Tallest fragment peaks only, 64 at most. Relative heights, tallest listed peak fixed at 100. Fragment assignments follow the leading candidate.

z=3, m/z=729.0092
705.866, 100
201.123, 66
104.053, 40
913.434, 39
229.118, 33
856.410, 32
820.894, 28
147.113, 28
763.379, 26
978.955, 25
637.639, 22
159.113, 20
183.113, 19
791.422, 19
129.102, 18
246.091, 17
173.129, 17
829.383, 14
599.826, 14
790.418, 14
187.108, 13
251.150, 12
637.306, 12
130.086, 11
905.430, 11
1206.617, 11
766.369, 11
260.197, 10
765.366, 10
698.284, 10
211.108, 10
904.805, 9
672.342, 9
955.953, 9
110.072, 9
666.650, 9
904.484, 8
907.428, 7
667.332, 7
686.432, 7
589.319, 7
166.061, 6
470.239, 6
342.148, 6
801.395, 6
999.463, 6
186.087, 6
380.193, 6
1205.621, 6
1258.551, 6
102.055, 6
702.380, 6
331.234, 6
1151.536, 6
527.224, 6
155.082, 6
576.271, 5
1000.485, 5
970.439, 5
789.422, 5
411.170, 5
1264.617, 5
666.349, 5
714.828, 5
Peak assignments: 147.113 (y1), 260.197 (y2), 331.234 (y3), 589.319 (y5), 801.395 (y7), 599.826 (y10++), 705.866 (y12++), 763.379 (y13++), 820.894 (y14++), 856.410 (y15++), 913.434 (y16++), 978.955 (y17++), 229.118 (b2), 129.102 (y1-H2O), 130.086 (y1-NH3), 970.439 (y17-NH3++), 211.108 (b2-H2O), 342.148 (b3-H2O), 527.224 (b5-H2O), 102.055 (a1), 201.123 (a2), 186.087 (int NA), 246.091 (int MN), 104.053 (Imm-M)
First choice: EVMNADDPDLQRPDEEAIK
Reliability: 0.99
Chemical formula: C90H145N25O36S
Mass error: +2.4 ppm
Bonds covered: 12 of 18
Taxon: Mus musculus
Stretches of unproven order: E1-V2, P8-D9, L10-R12, P13-D14

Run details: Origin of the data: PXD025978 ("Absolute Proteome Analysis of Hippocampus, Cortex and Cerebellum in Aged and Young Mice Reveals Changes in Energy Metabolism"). Biological source: Mus musculus. Recorded for this sample: strain: C57BL/10J; extract: SDS lysate, MED FASP LysC and trypsin digest. The digesting enzyme was trypsin. Acquisition details: instrument Q Exactive HF, fragmentation HCD.